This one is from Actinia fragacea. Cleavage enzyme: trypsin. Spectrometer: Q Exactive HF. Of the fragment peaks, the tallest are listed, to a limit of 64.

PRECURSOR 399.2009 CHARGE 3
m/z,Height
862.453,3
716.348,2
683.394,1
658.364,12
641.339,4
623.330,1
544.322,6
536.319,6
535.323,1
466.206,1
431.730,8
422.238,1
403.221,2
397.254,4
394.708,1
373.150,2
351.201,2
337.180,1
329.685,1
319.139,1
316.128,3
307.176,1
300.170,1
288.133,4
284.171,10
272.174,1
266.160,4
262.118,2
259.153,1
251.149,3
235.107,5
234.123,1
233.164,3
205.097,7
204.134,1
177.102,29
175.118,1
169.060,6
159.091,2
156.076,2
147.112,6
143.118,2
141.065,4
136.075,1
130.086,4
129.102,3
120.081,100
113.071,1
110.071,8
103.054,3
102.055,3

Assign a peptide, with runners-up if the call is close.
- EGFGFNFLHK [almost certain]

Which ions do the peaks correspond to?
120.081  immonium F
177.102  internal GF-28
658.364  y5
284.171  y2
431.730  y7^2
110.071  immonium H
205.097  internal GF
147.112  y1
169.060  b2-18
544.322  y4
266.160  y2-18
641.339  y5-17
397.254  y3
130.086  y1-17
862.453  y7
129.102  y1-18
316.128  b3-18
251.149  internal LH
102.055  a1
262.118  internal FN
403.221  y6^2
373.150  b4-18
234.123  internal FN-28
394.708  y6-17^2
319.139  internal GFN
329.685  y5^2
466.206  internal FGFN
337.180  y8^3